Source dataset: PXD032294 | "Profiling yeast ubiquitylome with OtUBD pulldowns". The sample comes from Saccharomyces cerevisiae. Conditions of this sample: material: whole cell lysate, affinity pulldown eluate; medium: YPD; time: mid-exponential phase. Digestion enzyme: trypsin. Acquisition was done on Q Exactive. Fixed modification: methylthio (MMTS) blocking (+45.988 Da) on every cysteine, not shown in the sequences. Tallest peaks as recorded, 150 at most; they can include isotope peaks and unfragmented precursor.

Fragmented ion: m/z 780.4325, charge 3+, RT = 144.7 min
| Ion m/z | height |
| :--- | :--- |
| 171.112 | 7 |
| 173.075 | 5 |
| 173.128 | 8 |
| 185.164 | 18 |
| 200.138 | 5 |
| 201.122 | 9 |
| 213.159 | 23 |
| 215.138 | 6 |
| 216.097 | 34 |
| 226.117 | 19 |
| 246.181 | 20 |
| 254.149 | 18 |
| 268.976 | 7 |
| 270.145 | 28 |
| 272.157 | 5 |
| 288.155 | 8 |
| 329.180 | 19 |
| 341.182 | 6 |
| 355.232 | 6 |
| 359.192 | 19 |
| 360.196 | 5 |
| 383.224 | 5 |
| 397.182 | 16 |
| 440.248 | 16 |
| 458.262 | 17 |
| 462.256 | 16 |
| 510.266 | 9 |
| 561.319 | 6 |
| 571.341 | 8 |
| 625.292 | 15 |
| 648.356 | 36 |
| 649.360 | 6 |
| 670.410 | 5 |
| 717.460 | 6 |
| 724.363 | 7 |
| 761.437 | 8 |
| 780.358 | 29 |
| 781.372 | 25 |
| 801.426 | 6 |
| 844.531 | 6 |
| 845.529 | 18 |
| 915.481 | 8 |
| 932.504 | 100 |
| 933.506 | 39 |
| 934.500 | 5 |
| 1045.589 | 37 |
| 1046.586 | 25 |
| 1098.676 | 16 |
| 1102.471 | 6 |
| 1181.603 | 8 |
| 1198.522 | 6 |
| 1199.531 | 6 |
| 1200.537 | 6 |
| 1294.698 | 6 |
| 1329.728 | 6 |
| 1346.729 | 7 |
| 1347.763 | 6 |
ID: ISSIAVVDPQGNLIGNISVTDVK - 0.98
Molecular formula: C102H175N27O35 | Theoretical neutral mass: 2338.2744 Da | Mass error: +0.5 ppm | Bonds covered: 13 of 22 | Source protein: Protein SDS23 (SDS23, P53172) | Residues: 298-320 | Protein's organism: Saccharomyces cerevisiae | Order taken from the database: I1-S2, I4-V6, D8-Q10, G11-N12, G15-N16, T20-D21, V22-K23
Interpreted peaks: y2 +VK at 246.181; y4 +TD at 462.256; y5 +V at 561.319; y6 +S at 648.356; y7 +I at 761.437; y9 +GN at 932.504; y10 +I at 1045.589; y13 +GNL at 1329.728; b2 +IS at 201.122; b3 +S at 288.155; b6 +IAV at 571.341; b7 +V at 670.410; b12 at 1181.603; b13 +L at 1294.698; y5-H2O 2+ at 272.157; y9-NH3 at 915.481; b3-H2O at 270.145; b4-H2O at 383.224; a2 at 173.128; internal AV at 171.112; internal PQ at 226.117; internal SSIA at 359.192; internal PQGN at 397.182; internal PQGNL at 510.266; internal SSIA 13C at 360.196; y6 13C at 649.360; y9 13C at 933.506; y10 13C at 1046.586